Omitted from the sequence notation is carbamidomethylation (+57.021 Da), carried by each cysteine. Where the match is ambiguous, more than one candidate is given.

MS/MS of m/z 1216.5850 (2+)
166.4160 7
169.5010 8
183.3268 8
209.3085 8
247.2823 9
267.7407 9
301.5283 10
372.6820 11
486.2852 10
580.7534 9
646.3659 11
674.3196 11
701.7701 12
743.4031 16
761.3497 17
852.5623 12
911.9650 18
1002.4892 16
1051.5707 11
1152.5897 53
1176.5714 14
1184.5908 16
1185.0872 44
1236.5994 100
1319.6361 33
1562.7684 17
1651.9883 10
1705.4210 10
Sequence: VGM[Oxidation]KDFLNKM[Oxidation]PHQLSGGEQQR, 0.60
Measured neutral mass: 2431.155 Da
Peak assignments: 1236.5994 y(11); 761.3497 y(7); 1184.5908 p-CH4SO^2; 1002.4892 y(9); 674.3196 y(6)

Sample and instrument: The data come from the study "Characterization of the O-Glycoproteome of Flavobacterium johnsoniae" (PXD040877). Sample species: Flavobacterium johnsoniae UW101. The sample: strain: UW101; material: soluble fraction; extract: SDS-PAGE gel bands, trypsin digest. Enzymatic digestion was performed using trypsin. Instrument used: Orbitrap Fusion Lumos.